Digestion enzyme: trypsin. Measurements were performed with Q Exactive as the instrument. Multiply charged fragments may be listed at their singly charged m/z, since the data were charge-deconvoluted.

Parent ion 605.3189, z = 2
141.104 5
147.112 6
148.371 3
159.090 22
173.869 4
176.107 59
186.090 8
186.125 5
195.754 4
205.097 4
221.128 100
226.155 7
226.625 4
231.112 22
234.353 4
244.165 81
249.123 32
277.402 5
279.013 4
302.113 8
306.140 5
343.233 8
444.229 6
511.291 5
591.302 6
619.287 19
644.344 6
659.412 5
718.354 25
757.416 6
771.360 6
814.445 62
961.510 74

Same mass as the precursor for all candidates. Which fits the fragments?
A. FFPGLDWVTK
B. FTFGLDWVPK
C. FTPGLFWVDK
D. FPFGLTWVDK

Option B. Matches (b and y ions) = 1 for A, 8 for B, 3 for C and 1 for D.

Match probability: 0.99
Peaks accounted for:
mz,ion
147.112,y1
159.090,imm W
205.097,FG internal
221.128,a2
226.155,y2-18
231.112,b2-18
244.165,y2
249.123,b2
302.113,DW internal
343.233,y3
644.344,y5
757.416,y6
814.445,y7
961.510,y8